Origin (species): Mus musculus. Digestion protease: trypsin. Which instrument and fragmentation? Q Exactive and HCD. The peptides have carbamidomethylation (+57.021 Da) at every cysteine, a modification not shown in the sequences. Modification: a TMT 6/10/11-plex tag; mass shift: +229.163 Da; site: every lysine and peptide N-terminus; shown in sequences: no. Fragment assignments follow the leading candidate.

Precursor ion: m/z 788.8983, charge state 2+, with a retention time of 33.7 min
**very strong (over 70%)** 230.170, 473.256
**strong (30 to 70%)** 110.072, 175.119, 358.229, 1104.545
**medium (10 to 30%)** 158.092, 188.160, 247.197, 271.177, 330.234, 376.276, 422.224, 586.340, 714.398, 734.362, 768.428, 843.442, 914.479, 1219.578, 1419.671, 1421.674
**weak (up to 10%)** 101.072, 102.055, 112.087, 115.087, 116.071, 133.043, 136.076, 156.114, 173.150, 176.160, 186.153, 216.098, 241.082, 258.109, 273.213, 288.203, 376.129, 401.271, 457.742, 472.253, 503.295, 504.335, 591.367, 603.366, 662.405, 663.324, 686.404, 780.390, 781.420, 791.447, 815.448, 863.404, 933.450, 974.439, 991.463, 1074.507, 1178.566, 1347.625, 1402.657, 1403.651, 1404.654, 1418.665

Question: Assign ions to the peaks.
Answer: 175.119 = y1, 288.203 = y2, 503.295 = y4, 663.324 = y5, 734.362 = y6, 863.404 = y7, 991.463 = y8, 1104.545 = y9, 1219.578 = y10, 358.229 = b1, 473.256 = b2, 586.340 = b3, 714.398 = b4, 843.442 = b5, 914.479 = b6, 1074.507 = b7, 158.092 = y1-NH3, 271.177 = y2-NH3, 974.439 = y8-NH3, 330.234 = a1, 686.404 = a4, 815.448 = a5, 780.390 = parent-NH3²⁺, 216.098 = SQ internal, 258.109 = QE internal, 376.129 = CSQ internal, 101.072 = Imm-Q, 102.055 = Imm-E, 112.087 = Imm-R-NH3, 133.043 = Imm-C(cam), 230.170 = tag ion

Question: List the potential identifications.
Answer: QDLQEACSQLR, 0.90

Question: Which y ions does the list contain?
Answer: y1, y2, y4, y5, y6, y7, y8, y9 and y10.

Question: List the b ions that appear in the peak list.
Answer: b1, b2, b3, b4, b5, b6 and b7.

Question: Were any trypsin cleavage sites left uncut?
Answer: No.

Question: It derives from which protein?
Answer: Membrane associated guanylate kinase-like protein (Mpp3, Q6XE40), residues 556 to 566.